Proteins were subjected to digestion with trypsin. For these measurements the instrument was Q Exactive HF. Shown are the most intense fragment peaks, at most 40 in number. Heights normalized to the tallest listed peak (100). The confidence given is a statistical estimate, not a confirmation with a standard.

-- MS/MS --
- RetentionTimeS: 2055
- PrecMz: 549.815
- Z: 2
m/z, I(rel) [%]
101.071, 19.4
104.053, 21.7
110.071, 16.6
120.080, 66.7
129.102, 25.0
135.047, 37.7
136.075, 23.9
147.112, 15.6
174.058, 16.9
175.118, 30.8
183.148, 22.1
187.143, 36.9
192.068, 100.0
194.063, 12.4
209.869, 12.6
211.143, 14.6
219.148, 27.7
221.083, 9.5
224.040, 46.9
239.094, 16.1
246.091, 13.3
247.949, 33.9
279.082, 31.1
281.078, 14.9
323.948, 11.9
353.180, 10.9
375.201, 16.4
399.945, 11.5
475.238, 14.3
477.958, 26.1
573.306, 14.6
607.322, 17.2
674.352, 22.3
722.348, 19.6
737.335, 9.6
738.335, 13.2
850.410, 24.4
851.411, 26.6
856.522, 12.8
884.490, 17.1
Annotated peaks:
- y1 +K, 147.11
- y3 +PM, 375.20
- y5 +PT, 573.31
- y6 +T, 674.35
- y8 +PL, 884.49
- y1-H2O, 129.10
- a2, 187.14
- immonium M, 104.05
Assignment: TLPLTPTPMK [confident]
Elemental formula: C50H87N11O14S
Calculated monoisotopic mass: 1097.6155 Da
Backbone bonds with an ion: 5 of 9